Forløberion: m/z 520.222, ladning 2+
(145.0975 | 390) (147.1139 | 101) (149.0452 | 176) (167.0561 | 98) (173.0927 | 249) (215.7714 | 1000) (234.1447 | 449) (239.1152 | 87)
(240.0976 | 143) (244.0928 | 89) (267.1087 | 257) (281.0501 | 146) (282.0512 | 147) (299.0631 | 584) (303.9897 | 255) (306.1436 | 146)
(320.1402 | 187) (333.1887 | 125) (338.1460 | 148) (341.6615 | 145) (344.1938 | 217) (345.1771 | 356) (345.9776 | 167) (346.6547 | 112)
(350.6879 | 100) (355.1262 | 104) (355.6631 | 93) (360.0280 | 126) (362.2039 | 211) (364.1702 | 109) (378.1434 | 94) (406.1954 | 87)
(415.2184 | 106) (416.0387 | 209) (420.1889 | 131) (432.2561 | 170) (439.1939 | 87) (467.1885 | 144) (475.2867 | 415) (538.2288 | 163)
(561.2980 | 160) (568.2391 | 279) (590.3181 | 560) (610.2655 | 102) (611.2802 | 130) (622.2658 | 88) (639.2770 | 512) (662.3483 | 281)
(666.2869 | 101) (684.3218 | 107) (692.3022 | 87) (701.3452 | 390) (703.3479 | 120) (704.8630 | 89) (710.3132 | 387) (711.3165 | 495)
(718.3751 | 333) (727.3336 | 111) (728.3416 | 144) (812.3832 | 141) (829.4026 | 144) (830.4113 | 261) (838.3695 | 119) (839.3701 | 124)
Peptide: DDM(+15.99)TEVTGR
Match confidence: high
Calculated mass: 1038.4288 Da | Intensity explained: 5% | Cleavages seen: 4 of 8 | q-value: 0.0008 | Protein's organism: Bos taurus | Stretches of unproven order: D1-M3, T7-R9
Annotation: {"333.1887": "y3", "432.2561": "y4", "561.2980": "y5", "662.3483": "y6"}
Probable co-eluting peptide: TAEHEAAQQDLQSK, charge 3, m/z 519.25; its peaks: y1 147.1139, b2 173.0927, y2 234.1447, y3 362.2039, b4 439.1939, y4 475.2867, b5 568.2391, y5 590.3181, b6 639.2770, b7 710.3132, y6 718.3751, b8 838.3695

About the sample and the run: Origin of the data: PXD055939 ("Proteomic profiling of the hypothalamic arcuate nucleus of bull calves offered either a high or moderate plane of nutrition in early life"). This one is from Bos taurus. Recorded for this sample: material: hypothalamic arcuate nucleus. enzyme=trypsin. The fragmentation method was HCD, and the measurements were made on Q Exactive HF.